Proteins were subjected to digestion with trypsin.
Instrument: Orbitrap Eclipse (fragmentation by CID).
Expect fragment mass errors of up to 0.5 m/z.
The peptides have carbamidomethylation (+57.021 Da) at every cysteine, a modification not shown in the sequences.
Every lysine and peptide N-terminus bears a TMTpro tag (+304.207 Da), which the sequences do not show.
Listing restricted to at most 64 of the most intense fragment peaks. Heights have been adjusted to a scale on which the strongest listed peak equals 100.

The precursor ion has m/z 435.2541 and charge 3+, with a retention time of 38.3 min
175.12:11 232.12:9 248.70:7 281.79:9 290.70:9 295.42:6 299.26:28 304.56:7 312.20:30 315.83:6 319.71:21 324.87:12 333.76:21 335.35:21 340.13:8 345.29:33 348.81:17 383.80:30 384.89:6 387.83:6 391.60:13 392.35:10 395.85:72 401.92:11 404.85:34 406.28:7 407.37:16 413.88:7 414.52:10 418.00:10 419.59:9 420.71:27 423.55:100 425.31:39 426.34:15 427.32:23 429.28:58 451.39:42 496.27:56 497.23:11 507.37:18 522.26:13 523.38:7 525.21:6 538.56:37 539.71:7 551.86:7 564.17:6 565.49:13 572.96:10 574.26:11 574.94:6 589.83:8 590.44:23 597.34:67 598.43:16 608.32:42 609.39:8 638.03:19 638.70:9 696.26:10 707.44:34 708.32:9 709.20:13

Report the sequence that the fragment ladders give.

Since the precursor at m/z 435.2541 has charge 3+, its neutral mass is 1302.740 Da.

From a start of water plus a proton (19.018), the y ions read from the C-terminal end:
y1 175.12: +156.10 = R
y2 312.20: +137.08 = H
y3 425.31: +113.11 = L/I
y4 496.27: +70.96 = A
y5 597.34: +101.07 = T
MH+ minus the last y ion: 706.41 = an open gap

b ions in order from the N-terminus, measured from a proton (1.007):
b2 507.37: +506.36 = possibly A + M, or D + S, or T + T, after taking off the terminal +304.21 (order not shown)
b3 608.32: +100.95 = T
b4 707.44: +99.12 = V

These singly charged ions give only part of the sequence: [gap 506.36]TVTALHR. Each L may be isoleucine.

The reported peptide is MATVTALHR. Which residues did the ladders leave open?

[TMTpro]-MA accounts for the 506.36 gap (calc. 506.285).
Whole peptide: calculated 1302.740 Da, measured 1302.740.

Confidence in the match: confident
Peak labels: {"175.12": "y1", "312.20": "y2", "425.31": "y3", "496.27": "y4", "248.70": "y4²⁺", "597.34": "y5", "299.26": "y5²⁺", "348.81": "y6²⁺", "507.37": "b2", "608.32": "b3", "707.44": "b4", "404.85": "b5²⁺", "565.49": "b8²⁺", "345.29": "b4-H2O²⁺", "395.85": "b5-H2O²⁺", "429.28": "precursor-H2O³⁺", "426.34": "y3 iso1", "497.23": "y4 iso1", "598.43": "y5 iso1", "609.39": "b3 iso1", "708.32": "b4 iso1"}